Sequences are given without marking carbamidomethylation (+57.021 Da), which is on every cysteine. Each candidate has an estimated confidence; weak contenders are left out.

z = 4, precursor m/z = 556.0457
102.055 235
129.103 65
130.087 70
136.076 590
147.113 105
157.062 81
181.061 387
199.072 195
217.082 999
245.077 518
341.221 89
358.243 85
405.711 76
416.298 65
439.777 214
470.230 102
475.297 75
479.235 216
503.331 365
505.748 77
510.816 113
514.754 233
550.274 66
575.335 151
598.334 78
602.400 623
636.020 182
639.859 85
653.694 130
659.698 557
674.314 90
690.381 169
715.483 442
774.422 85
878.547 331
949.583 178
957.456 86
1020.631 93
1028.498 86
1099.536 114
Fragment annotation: y1 +K at 147.11, y3 +RL at 416.30, y4 +S at 503.33, y5 +V at 602.40, y6 +L at 715.48, y6²⁺ at 358.24, y7 +Y at 878.55, y7²⁺ at 439.78, y8 +A at 949.58, y8²⁺ at 475.30, y9 +A at 1020.63, y9²⁺ at 510.82, y10²⁺ +E at 575.34, y11²⁺ +E at 639.86, y12²⁺ +T at 690.38, y14²⁺ +PA at 774.42, y17³⁺ +TRT at 636.02, y18³⁺ +A at 659.70, b2 +DE at 245.08, b6 at 674.31, y1-H2O at 129.10, y1-NH3 at 130.09, a2 at 217.08, E immonium at 102.06, Y immonium at 136.08
Assignment: DEATRTPATEEAAYLVSRLK, 99%
Formula: C95H157N27O34
Calculated monoisotopic mass: 2220.1386 Da
Error: +6.8 ppm
Intensity explained: 76%
Cleavages seen: 14 of 19
Protein: 5-phosphohydroxy-L-lysine phospho-lyase (PHYKPL, Q8IUZ5)
Position in protein: 374-393
Measured neutral mass: 2220.154 Da
Residues the ladder does not order: D1-E2, T4-T6, P7-A8, R18-L19

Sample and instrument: Source organism: Homo sapiens. Recorded for this sample: method: Q Exactive, LC-MS/MS. Protein cleavage by trypsin. The fragmentation method was HCD.